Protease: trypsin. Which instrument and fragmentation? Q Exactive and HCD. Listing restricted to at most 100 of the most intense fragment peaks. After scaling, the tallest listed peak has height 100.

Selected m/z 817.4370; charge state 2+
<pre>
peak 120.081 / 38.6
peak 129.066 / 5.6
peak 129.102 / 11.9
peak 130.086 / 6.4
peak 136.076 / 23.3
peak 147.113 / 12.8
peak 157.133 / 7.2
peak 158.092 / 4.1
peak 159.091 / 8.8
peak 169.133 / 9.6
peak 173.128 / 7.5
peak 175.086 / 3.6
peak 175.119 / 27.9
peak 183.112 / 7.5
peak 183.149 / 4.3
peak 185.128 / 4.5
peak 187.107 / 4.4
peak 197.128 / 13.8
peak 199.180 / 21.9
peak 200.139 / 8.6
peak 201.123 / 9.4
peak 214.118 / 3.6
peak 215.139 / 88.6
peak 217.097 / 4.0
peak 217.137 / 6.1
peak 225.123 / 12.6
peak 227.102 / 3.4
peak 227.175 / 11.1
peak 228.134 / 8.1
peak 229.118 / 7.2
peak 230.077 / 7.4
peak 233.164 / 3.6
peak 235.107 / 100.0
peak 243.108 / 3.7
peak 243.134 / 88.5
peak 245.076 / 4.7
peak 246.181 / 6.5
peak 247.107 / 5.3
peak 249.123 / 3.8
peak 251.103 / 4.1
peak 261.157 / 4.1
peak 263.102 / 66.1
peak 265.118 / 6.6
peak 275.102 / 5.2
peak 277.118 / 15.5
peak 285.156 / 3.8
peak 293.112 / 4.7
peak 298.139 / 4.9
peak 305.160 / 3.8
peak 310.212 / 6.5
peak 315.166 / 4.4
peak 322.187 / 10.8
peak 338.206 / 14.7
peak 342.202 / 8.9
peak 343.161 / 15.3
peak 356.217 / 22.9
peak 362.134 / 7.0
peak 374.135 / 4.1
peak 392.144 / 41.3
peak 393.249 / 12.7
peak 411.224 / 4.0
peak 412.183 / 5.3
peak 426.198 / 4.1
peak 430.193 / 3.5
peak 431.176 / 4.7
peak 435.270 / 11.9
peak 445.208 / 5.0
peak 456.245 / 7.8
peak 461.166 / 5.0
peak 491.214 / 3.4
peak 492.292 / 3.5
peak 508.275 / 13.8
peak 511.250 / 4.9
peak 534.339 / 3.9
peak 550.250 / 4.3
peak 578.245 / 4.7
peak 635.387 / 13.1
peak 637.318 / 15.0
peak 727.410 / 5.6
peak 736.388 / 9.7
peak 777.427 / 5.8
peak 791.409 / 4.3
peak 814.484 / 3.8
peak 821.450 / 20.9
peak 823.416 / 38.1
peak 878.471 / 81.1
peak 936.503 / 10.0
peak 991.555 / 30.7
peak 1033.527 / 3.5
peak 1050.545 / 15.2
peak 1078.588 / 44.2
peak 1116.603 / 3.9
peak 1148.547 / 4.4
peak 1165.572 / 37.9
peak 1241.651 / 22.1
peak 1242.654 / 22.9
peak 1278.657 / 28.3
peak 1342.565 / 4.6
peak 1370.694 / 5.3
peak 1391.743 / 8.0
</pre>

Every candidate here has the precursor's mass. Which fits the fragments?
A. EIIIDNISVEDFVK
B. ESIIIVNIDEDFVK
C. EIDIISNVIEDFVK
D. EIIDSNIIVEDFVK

Candidate A. Series b and y, matched ions: 14 for A, 5 for B, 8 for C and 10 for D.

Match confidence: 0.99
Ion assignments: F immonium = 120.081; y1-H2O = 129.102; y1-NH3 = 130.086; y1 = 147.113; a2 = 215.139; b2-H2O = 225.123; b2 = 243.134; y2 = 246.181; internal NIS = 315.166; b3-H2O = 338.206; internal IID = 342.202; internal IDN = 343.161; b3 = 356.217; internal EDF-H2O = 374.135; internal EDF = 392.144; y3 = 393.249; internal DNIS = 430.193; internal SVED = 431.176; internal IIDN = 456.245; internal VEDF = 491.214; y4 = 508.275; y5 = 637.318; y6 = 736.388; y7 = 823.416; y8 = 936.503; y9-NH3 = 1033.527; y9 = 1050.545; y10-NH3 = 1148.547; y10 = 1165.572; y11 = 1278.657; b12-H2O = 1370.694; y12 = 1391.743